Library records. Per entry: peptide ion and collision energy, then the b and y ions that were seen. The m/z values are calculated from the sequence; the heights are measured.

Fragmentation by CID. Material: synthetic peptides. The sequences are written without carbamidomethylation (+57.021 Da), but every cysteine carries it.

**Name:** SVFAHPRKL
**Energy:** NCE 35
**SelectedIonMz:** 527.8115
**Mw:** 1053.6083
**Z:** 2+
│ m/z │ abundance │ label │
│ 187.108 │ 6.2 │ b2 │
│ 257.179 │ 0.6 │ y4^2 │
│ 260.197 │ 3.8 │ y2 │
│ 271.640 │ 0.3 │ b5^2 │
│ 320.166 │ 0.1 │ b6^2 │
│ 325.708 │ 15.1 │ y5^2 │
│ 334.176 │ 18.6 │ b3 │
│ 361.227 │ 8.2 │ y6^2 │
│ 398.217 │ 1.4 │ b7^2 │
│ 405.213 │ 8.3 │ b4 │
│ 416.298 │ 2.8 │ y3 │
│ 434.761 │ 100.0 │ y7^2 │
│ 462.264 │ 32.9 │ b8^2 │
│ 484.295 │ 3.8 │ y8^2 │
│ 513.351 │ 86.2 │ y4 │
│ 542.272 │ 18.1 │ b5 │
│ 639.325 │ 1.1 │ b6 │
│ 650.410 │ 45.6 │ y5 │
│ 721.447 │ 21.7 │ y6 │
│ 795.426 │ 5.1 │ b7 │
│ 868.515 │ 17.2 │ y7 │
│ 923.521 │ 0.1 │ b8 │
│ 967.584 │ 0.1 │ y8 │

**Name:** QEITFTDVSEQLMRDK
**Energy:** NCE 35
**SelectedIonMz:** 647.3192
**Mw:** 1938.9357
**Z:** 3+
│ m/z │ abundance │ label │
│ 258.108 │ 3.2 │ b2 │
│ 262.140 │ 1.0 │ y2 │
│ 275.144 │ 0.2 │ y4^2 │
│ 331.686 │ 0.6 │ y5^2 │
│ 371.193 │ 1.3 │ b3 │
│ 395.716 │ 2.1 │ y6^2 │
│ 418.241 │ 1.5 │ y3 │
│ 460.237 │ 0.9 │ y7^2 │
│ 472.240 │ 1.4 │ b4 │
│ 503.753 │ 2.9 │ y8^2 │
│ 549.281 │ 3.4 │ y4 │
│ 553.287 │ 13.9 │ y9^2 │
│ 610.801 │ 8.2 │ y10^2 │
│ 619.309 │ 54.4 │ b5 │
│ 661.324 │ 62.6 │ y11^2 │
│ 662.365 │ 5.2 │ y5 │
│ 720.356 │ 1.0 │ b6 │
│ 734.859 │ 79.7 │ y12^2 │
│ 785.383 │ 100.0 │ y13^2 │
│ 790.424 │ 3.2 │ y6 │
│ 835.383 │ 1.1 │ b7 │
│ 839.909 │ 3.5 │ b14^2 │
│ 841.925 │ 49.1 │ y14^2 │
│ 897.422 │ 6.5 │ b15^2 │
│ 906.446 │ 4.6 │ y15^2 │
│ 919.467 │ 0.6 │ y7 │
│ 1006.499 │ 1.1 │ y8 │
│ 1021.484 │ 0.3 │ b9 │
│ 1105.567 │ 0.2 │ y9 │
│ 1391.669 │ 0.1 │ b12 │

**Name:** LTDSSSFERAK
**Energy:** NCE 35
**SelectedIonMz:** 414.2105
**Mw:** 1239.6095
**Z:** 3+
│ m/z │ abundance │ label │
│ 147.113 │ 0.3 │ y1 │
│ 215.139 │ 8.2 │ b2 │
│ 218.150 │ 0.1 │ y2 │
│ 252.150 │ 0.1 │ y4^2 │
│ 325.685 │ 0.6 │ y5^2 │
│ 330.166 │ 0.4 │ b3 │
│ 369.201 │ 0.7 │ y6^2 │
│ 374.251 │ 0.8 │ y3 │
│ 412.717 │ 0.1 │ y7^2 │
│ 456.233 │ 8.3 │ y8^2 │
│ 503.294 │ 0.8 │ y4 │
│ 504.230 │ 0.1 │ b5 │
│ 512.241 │ 0.2 │ b9^2 │
│ 513.746 │ 100.0 │ y9^2 │
│ 547.759 │ 0.8 │ b10^2 │
│ 564.270 │ 43.5 │ y10^2 │
│ 591.262 │ 0.1 │ b6 │
│ 650.362 │ 0.2 │ y5 │
│ 737.394 │ 0.2 │ y6 │
│ 738.330 │ 0.1 │ b7 │
│ 824.426 │ 0.1 │ y7 │
│ 911.458 │ 0.1 │ y8 │

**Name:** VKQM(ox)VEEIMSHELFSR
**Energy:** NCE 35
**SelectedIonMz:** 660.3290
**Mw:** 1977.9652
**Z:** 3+
│ m/z │ abundance │ label │
│ 205.113 │ 0.8 │ y3^2 │
│ 228.171 │ 8.4 │ b2 │
│ 252.136 │ 0.9 │ b4^2 │
│ 262.151 │ 2.0 │ y2 │
│ 326.177 │ 1.5 │ y5^2 │
│ 356.229 │ 7.7 │ b3 │
│ 366.191 │ 0.9 │ b6^2 │
│ 394.706 │ 15.4 │ y6^2 │
│ 409.219 │ 8.1 │ y3 │
│ 430.713 │ 5.7 │ b7^2 │
│ 438.222 │ 12.5 │ y7^2 │
│ 487.255 │ 4.2 │ b8^2 │
│ 503.265 │ 12.3 │ b4 │
│ 503.742 │ 12.3 │ y8^2 │
│ 522.303 │ 23.7 │ y4 │
│ 552.775 │ 6.5 │ b9^2 │
│ 560.284 │ 28.1 │ y9^2 │
│ 596.291 │ 12.0 │ b10^2 │
│ 602.333 │ 10.0 │ b5 │
│ 624.806 │ 23.5 │ y10^2 │
│ 651.346 │ 100.0 │ y5 │
│ 664.820 │ 1.2 │ b11^2 │
│ 689.327 │ 11.3 │ y11^2 │
│ 729.342 │ 18.2 │ b12^2 │
│ 731.376 │ 7.7 │ b6 │
│ 738.861 │ 15.0 │ y12^2 │
│ 785.884 │ 7.3 │ b13^2 │
│ 788.405 │ 15.0 │ y6 │
│ 812.379 │ 30.8 │ y13^2 │
│ 859.418 │ 14.8 │ b14^2 │
│ 860.418 │ 18.7 │ b7 │
│ 875.437 │ 23.1 │ y7 │
│ 876.408 │ 97.1 │ y14^2 │
│ 902.934 │ 7.4 │ b15^2 │
│ 940.456 │ 4.1 │ y15^2 │
│ 973.502 │ 8.0 │ b8 │
│ 1006.477 │ 10.9 │ y8 │
│ 1104.543 │ 7.0 │ b9 │
│ 1119.562 │ 3.0 │ y9 │
│ 1191.575 │ 4.3 │ b10 │
│ 1248.604 │ 3.0 │ y10 │
│ 1328.634 │ 0.3 │ b11 │
│ 1377.647 │ 2.3 │ y11 │
│ 1476.715 │ 0.6 │ y12 │